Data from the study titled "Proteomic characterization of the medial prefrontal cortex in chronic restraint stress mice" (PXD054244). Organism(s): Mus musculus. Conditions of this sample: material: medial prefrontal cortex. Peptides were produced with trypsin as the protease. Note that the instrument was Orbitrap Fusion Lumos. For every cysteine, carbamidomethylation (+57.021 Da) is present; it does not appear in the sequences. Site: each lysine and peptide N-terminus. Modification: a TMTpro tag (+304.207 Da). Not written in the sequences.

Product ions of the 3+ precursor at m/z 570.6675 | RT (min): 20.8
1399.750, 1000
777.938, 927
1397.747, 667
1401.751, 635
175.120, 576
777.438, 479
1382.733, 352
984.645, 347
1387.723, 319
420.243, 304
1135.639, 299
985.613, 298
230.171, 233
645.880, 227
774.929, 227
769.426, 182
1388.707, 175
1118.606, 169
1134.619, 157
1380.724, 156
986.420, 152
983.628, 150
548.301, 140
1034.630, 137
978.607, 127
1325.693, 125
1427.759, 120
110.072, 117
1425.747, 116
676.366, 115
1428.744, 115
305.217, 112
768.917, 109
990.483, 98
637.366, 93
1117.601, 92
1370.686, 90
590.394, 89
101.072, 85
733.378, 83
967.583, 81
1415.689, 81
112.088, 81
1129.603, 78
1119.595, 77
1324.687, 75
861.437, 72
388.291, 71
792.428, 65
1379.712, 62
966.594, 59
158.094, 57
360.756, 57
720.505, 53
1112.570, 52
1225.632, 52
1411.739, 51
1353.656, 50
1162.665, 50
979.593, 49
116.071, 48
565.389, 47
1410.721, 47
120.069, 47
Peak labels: 175.120 [y1 +R] | 720.505 [y3 +LK] | 360.756 [y3 2+] | 1034.630 [y6 +GQE] | 645.880 [y8 2+ +QQ] | 420.243 [b1 +D] | 548.301 [b2 +Q] | 676.366 [b3 +Q] | 733.378 [b4 +G] | 861.437 [b5 +Q] | 990.483 [b6 +E] | 158.094 [y1-NH3] | 590.394 [y2-NH3] | 637.366 [y8-NH3 2+] | 101.072 [Q immonium] | 112.088 [R-NH3 immonium] | 305.217 [tag ion]
Matches:
#1 DQQGQELKR	99%
Modified residues: only the fixed ones | Calculated mass: 1708.9717 Da | From protein: Oxidation resistance protein 1 (Oxr1, Q4KMM3) | Location: 478-486 | Organism: Mus musculus | Precursor neutral mass: 1708.981 Da | Order not shown by the fragments: L7-K8